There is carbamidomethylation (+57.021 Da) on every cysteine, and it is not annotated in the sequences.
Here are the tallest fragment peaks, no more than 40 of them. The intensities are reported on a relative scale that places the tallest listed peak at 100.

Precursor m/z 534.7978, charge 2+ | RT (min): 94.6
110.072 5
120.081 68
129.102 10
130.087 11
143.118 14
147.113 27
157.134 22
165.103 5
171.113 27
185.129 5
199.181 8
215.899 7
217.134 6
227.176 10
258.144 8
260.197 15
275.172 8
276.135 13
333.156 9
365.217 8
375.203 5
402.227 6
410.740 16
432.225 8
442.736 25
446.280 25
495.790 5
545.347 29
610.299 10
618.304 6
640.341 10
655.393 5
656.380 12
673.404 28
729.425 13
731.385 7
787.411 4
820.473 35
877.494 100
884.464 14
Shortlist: {"ALPFHLDQK": "very strong"}
Chemical formula: C50H77N13O13
Mass error: +4.4 ppm
Bond coverage: 5 of 8
Protein match: Mucin-2 (Fcgbp, E9Q9C6)
Position in protein: 1739-1747
Annotated peaks: 147.113 y1 | 275.172 y2 | 640.341 y5 | 787.411 y6 | 884.464 y7 | 442.736 y7^2 | 185.129 b2 | 129.102 y1-H2O | 130.087 y1-NH3 | 258.144 y2-NH3 | 157.134 a2 | 610.299 int PFHLD | 110.072 immonium H | 120.081 immonium F

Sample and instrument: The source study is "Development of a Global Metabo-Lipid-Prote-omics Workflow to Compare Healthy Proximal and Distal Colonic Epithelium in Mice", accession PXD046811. The material is from Mus musculus. Recorded for this sample: genotype: wild type; health: healthy. The digesting enzyme was trypsin. Tandem mass spectra were obtained on Q Exactive HF-X by means of HCD fragmentation.